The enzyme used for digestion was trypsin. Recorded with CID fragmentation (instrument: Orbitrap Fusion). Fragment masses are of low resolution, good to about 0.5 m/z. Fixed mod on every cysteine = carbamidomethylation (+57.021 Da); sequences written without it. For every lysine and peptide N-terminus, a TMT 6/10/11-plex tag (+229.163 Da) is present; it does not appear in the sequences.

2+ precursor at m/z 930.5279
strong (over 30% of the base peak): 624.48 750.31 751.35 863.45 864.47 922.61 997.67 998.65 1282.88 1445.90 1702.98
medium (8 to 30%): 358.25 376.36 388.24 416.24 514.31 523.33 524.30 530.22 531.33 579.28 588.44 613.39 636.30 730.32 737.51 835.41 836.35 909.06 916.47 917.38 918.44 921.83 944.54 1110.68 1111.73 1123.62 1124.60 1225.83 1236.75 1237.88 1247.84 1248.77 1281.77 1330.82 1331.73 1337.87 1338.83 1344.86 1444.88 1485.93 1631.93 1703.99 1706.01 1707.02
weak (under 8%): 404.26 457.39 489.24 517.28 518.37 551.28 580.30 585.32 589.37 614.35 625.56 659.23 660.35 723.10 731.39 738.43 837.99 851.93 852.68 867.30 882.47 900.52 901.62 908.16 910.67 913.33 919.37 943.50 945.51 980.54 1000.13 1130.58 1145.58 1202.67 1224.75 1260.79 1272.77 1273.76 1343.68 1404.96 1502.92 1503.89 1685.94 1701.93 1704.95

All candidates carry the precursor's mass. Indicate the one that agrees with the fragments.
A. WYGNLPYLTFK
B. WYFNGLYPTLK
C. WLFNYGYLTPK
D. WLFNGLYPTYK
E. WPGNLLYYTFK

A; WYGNLPYLTFK. Count of matched b and y ions: 19 for A, 7 for B, 5 for C, 8 for D and 10 for E.

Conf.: 99%
Peak identities: 997.67 y6; 863.45 b5; 750.31 b4; 624.48 y3; 751.35 b4 isotope; 921.83 precursor-H2O 2+; 376.36 y1; 416.24 b1; 835.41 a5; 523.33 y2; 579.28 b2; 737.51 y4; 1444.88 y10; 1110.68 y7; 1281.77 y9; 1111.73 y7 isotope; 1236.75 b8; 636.30 b3; 524.30 y2 isotope; 1123.62 b7; 1124.60 b7 isotope; 388.24 a1; 358.25 y1-H2O; 625.56 y3 isotope; 723.10 y10 2+; 738.43 y4 isotope; 900.52 y5; 980.54 y6-NH3; 580.30 b2 isotope; 882.47 y5-H2O; 551.28 a2; 1224.75 y8; 943.50 b6-NH3